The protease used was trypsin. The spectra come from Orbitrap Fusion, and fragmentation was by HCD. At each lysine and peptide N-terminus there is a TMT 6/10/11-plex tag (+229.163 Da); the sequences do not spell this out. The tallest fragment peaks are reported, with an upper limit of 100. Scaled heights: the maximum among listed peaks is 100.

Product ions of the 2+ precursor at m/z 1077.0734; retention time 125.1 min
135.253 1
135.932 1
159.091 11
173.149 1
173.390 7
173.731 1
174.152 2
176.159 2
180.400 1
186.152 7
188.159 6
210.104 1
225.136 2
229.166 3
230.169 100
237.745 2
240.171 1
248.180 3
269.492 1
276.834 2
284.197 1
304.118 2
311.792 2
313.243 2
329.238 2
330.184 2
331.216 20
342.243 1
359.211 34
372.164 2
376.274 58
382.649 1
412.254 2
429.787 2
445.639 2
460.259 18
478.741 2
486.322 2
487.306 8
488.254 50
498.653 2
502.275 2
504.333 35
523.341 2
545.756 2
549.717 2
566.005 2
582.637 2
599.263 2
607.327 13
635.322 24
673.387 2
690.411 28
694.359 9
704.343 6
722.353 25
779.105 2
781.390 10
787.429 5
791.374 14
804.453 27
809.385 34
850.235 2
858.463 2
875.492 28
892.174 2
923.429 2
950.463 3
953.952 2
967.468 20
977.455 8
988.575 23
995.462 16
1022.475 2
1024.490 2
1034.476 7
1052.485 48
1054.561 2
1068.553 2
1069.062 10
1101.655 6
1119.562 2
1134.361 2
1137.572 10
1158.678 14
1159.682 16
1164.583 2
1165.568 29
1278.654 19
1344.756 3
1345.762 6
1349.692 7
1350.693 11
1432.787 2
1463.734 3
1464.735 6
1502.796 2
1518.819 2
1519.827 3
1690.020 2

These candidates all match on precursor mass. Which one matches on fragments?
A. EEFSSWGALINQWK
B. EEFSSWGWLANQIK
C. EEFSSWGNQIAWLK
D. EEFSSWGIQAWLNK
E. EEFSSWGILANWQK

EEFSSWGILANWQK, candidate E.

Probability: 0.99
What each peak is: W immonium at 159.091; cleaved tag at 230.169; internal-GIL at 284.197; a1 at 331.216; b1 at 359.211; internal-ANW at 372.164; y1 at 376.274; internal-ILAN at 412.254; a2 at 460.259; y2-H2O at 486.322; y2-NH3 at 487.306; b2 at 488.254; y2 at 504.333; a3 at 607.327; b3 at 635.322; y3-NH3 at 673.387; y3 at 690.411; a4 at 694.359; b4-H2O at 704.343; b4 at 722.353; a5 at 781.390; y4-NH3 at 787.429; b5-H2O at 791.374; y4 at 804.453; b5 at 809.385; y5-NH3 at 858.463; y5 at 875.492; a6 at 967.468; b6-H2O at 977.455; y6 at 988.575; b6 at 995.462; a7 at 1024.490; b7-H2O at 1034.476; b7 at 1052.485; precursor-NH3++ at 1068.553; y7 at 1101.655; a8 at 1137.572; y8 at 1158.678; y8 13C at 1159.682; b8 at 1165.568; b9 at 1278.654; y9 at 1344.756; b10 at 1349.692; b10 13C at 1350.693; b11 at 1463.734; y11 at 1518.819; y11 13C at 1519.827